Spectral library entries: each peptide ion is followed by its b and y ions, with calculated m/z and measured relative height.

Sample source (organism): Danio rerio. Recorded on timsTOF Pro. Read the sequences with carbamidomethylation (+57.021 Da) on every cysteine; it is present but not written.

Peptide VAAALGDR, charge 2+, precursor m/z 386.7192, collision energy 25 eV
m/z=242.150 abundance=48 id=b3
m/z=290.146 abundance=34 id=y2
m/z=313.187 abundance=68 id=b4
m/z=347.167 abundance=37 id=y3
m/z=460.251 abundance=57 id=y4
m/z=531.289 abundance=82 id=y5
m/z=598.320 abundance=47 id=b7
m/z=602.326 abundance=90 id=y6
m/z=673.363 abundance=100 id=y7

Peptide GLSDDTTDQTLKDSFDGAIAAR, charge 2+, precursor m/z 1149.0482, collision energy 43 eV
m/z=317.193 abundance=28 id=y3
m/z=558.336 abundance=78 id=y6
m/z=589.246 abundance=23 id=b6
m/z=673.363 abundance=14 id=y7
m/z=690.294 abundance=15 id=b7
m/z=805.321 abundance=48 id=b8
m/z=820.431 abundance=11 id=y8
m/z=907.463 abundance=78 id=y9
m/z=1022.490 abundance=37 id=y10
m/z=1150.585 abundance=100 id=y11
m/z=1263.669 abundance=27 id=y12
m/z=1624.734 abundance=15 id=b15

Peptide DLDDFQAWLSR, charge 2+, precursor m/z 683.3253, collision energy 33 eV
m/z=229.118 abundance=28 id=b2
m/z=262.151 abundance=59 id=y2
m/z=344.145 abundance=57 id=b3
m/z=375.235 abundance=100 id=y3
m/z=459.172 abundance=30 id=b4
m/z=561.314 abundance=38 id=y4
m/z=606.241 abundance=21 id=b5
m/z=632.352 abundance=27 id=y5
m/z=734.299 abundance=27 id=b6
m/z=760.410 abundance=17 id=y6
m/z=805.336 abundance=15 id=b7
m/z=907.478 abundance=21 id=y7
m/z=991.416 abundance=18 id=b8
m/z=1022.505 abundance=16 id=y8
m/z=1137.532 abundance=16 id=y9

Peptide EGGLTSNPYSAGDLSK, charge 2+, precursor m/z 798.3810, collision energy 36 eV
m/z=234.145 abundance=35 id=y2
m/z=244.093 abundance=68 id=b3
m/z=347.229 abundance=11 id=y3
m/z=357.177 abundance=36 id=b4
m/z=458.225 abundance=42 id=b5
m/z=519.277 abundance=28 id=y5
m/z=545.257 abundance=57 id=b6
m/z=590.314 abundance=100 id=y6
m/z=659.299 abundance=14 id=b7
m/z=677.346 abundance=43 id=y7
m/z=840.410 abundance=36 id=y8
m/z=937.463 abundance=37 id=y9
m/z=1051.505 abundance=58 id=y10
m/z=1138.537 abundance=17 id=y11

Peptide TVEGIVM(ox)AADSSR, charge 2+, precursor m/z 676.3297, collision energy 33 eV
m/z=201.123 abundance=85 id=b2
m/z=262.151 abundance=68 id=y2
m/z=330.166 abundance=65 id=b3
m/z=349.183 abundance=50 id=y3
m/z=387.187 abundance=62 id=b4
m/z=464.210 abundance=83 id=y4
m/z=500.271 abundance=30 id=b5
m/z=535.247 abundance=37 id=y5
m/z=599.340 abundance=33 id=b6
m/z=606.284 abundance=100 id=y6
m/z=746.375 abundance=35 id=b7
m/z=753.320 abundance=80 id=y7
m/z=852.388 abundance=43 id=y8
m/z=1022.494 abundance=48 id=y10
m/z=1151.536 abundance=58 id=y11

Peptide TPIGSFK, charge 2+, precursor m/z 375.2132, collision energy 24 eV
m/z=294.181 abundance=19 id=y2
m/z=369.213 abundance=3 id=b4
m/z=381.213 abundance=55 id=y3
m/z=438.235 abundance=74 id=y4
m/z=456.245 abundance=22 id=b5
m/z=551.319 abundance=100 id=y5
m/z=648.372 abundance=18 id=y6

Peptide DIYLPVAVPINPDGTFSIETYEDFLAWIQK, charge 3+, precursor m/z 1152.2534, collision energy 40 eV
m/z=275.171 abundance=19 id=y2
m/z=388.255 abundance=63 id=y3
m/z=392.182 abundance=71 id=b3
m/z=505.266 abundance=20 id=b4
m/z=574.335 abundance=100 id=y4
m/z=602.318 abundance=20 id=b5
m/z=645.372 abundance=34 id=y5
m/z=701.387 abundance=5 id=b6
m/z=758.456 abundance=21 id=y6
m/z=772.424 abundance=38 id=b7
m/z=828.419 abundance=20 id=y13^2
m/z=871.492 abundance=68 id=b8
m/z=871.935 abundance=9 id=y14^2
m/z=905.524 abundance=9 id=y7
m/z=968.545 abundance=9 id=b9
m/z=995.993 abundance=10 id=y16^2
m/z=1020.551 abundance=9 id=y8
m/z=1024.504 abundance=4 id=y17^2
m/z=1081.629 abundance=8 id=b10
m/z=1082.018 abundance=5 id=y18^2
m/z=1130.544 abundance=16 id=y19^2
m/z=1149.594 abundance=16 id=y9
m/z=1187.566 abundance=24 id=y20^2
m/z=1195.672 abundance=4 id=b11
m/z=1292.634 abundance=15 id=y22^2
m/z=1312.657 abundance=20 id=y10
m/z=1342.168 abundance=9 id=y23^2
m/z=1413.705 abundance=14 id=y11
m/z=1475.747 abundance=14 id=y26^2

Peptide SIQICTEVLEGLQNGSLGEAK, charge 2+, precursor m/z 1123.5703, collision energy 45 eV
m/z=218.150 abundance=88 id=y2
m/z=329.182 abundance=100 id=b3
m/z=347.193 abundance=94 id=y3
m/z=404.214 abundance=92 id=y4
m/z=442.266 abundance=46 id=b4
m/z=517.298 abundance=62 id=y5
m/z=602.297 abundance=54 id=b5
m/z=604.330 abundance=36 id=y6
m/z=661.352 abundance=72 id=y7
m/z=703.344 abundance=38 id=b6
m/z=775.394 abundance=52 id=y8
m/z=832.387 abundance=38 id=b7
m/z=903.453 abundance=66 id=y9
m/z=931.455 abundance=74 id=b8
m/z=1044.539 abundance=52 id=b9
m/z=1073.559 abundance=22 id=y11
m/z=1202.601 abundance=100 id=y12
m/z=1414.754 abundance=64 id=y14
m/z=1642.811 abundance=40 id=b15

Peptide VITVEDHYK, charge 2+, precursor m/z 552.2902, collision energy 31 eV
m/z=213.160 abundance=36 id=b2
m/z=310.176 abundance=60 id=y2
m/z=314.207 abundance=32 id=b3
m/z=447.235 abundance=82 id=y3
m/z=542.318 abundance=6 id=b5
m/z=562.262 abundance=62 id=y4
m/z=657.345 abundance=29 id=b6
m/z=691.305 abundance=82 id=y5
m/z=790.373 abundance=66 id=y6
m/z=794.404 abundance=6 id=b7
m/z=891.421 abundance=100 id=y7
m/z=1004.505 abundance=34 id=y8

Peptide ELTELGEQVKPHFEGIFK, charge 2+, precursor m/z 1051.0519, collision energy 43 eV
m/z=294.181 abundance=13 id=y2
m/z=344.182 abundance=57 id=b3
m/z=407.265 abundance=49 id=y3
m/z=464.287 abundance=81 id=y4
m/z=473.224 abundance=69 id=b4
m/z=586.308 abundance=66 id=b5
m/z=593.329 abundance=54 id=y5
m/z=643.330 abundance=57 id=b6
m/z=740.398 abundance=100 id=y6
m/z=772.372 abundance=67 id=b7
m/z=900.431 abundance=60 id=b8
m/z=974.509 abundance=33 id=y8
m/z=999.499 abundance=30 id=b9
m/z=1102.604 abundance=27 id=y9
m/z=1127.594 abundance=54 id=b10
m/z=1329.731 abundance=31 id=y11

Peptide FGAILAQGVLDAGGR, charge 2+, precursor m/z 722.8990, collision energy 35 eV
m/z=289.162 abundance=21 id=y3
m/z=389.218 abundance=79 id=b4
m/z=475.226 abundance=57 id=y5
m/z=502.302 abundance=23 id=b5
m/z=573.340 abundance=70 id=b6
m/z=588.310 abundance=70 id=y6
m/z=701.398 abundance=100 id=b7
m/z=744.400 abundance=66 id=y8
m/z=857.488 abundance=19 id=b9

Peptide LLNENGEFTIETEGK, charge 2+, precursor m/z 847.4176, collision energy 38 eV
m/z=333.177 abundance=21 id=y3
m/z=341.218 abundance=61 id=b3
m/z=434.225 abundance=51 id=y4
m/z=470.261 abundance=16 id=b4
m/z=563.267 abundance=100 id=y5
m/z=584.304 abundance=72 id=b5
m/z=641.325 abundance=54 id=b6
m/z=676.351 abundance=39 id=y6
m/z=770.368 abundance=54 id=b7
m/z=777.399 abundance=79 id=y7
m/z=917.436 abundance=19 id=b8
m/z=924.467 abundance=19 id=y8
m/z=1110.531 abundance=63 id=y10
m/z=1224.574 abundance=21 id=y11

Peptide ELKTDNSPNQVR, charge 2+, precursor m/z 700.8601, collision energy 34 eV
m/z=243.134 abundance=40 id=b2
m/z=274.187 abundance=85 id=y2
m/z=371.229 abundance=67 id=b3
m/z=402.246 abundance=85 id=y3
m/z=472.277 abundance=38 id=b4
m/z=516.289 abundance=65 id=y4
m/z=587.304 abundance=57 id=b5
m/z=613.342 abundance=100 id=y5
m/z=700.374 abundance=62 id=y6
m/z=701.346 abundance=82 id=b6
m/z=788.378 abundance=43 id=b7
m/z=814.417 abundance=58 id=y7
m/z=885.431 abundance=15 id=b8
m/z=929.444 abundance=20 id=y8
m/z=1030.491 abundance=68 id=y9
m/z=1158.586 abundance=60 id=y10

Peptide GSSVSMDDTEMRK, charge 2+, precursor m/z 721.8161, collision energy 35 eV
m/z=232.093 abundance=29 id=b3
m/z=303.214 abundance=45 id=y2
m/z=331.161 abundance=58 id=b4
m/z=418.193 abundance=47 id=b5
m/z=434.254 abundance=84 id=y3
m/z=549.234 abundance=33 id=b6
m/z=563.297 abundance=27 id=y4
m/z=664.261 abundance=12 id=b7
m/z=664.345 abundance=32 id=y5
m/z=779.288 abundance=11 id=b8
m/z=779.372 abundance=86 id=y6
m/z=880.335 abundance=20 id=b9
m/z=894.399 abundance=100 id=y7
m/z=1025.439 abundance=54 id=y8
m/z=1112.471 abundance=91 id=y9
m/z=1211.539 abundance=11 id=y10
m/z=1296.520 abundance=51 id=b12
m/z=1298.572 abundance=36 id=y11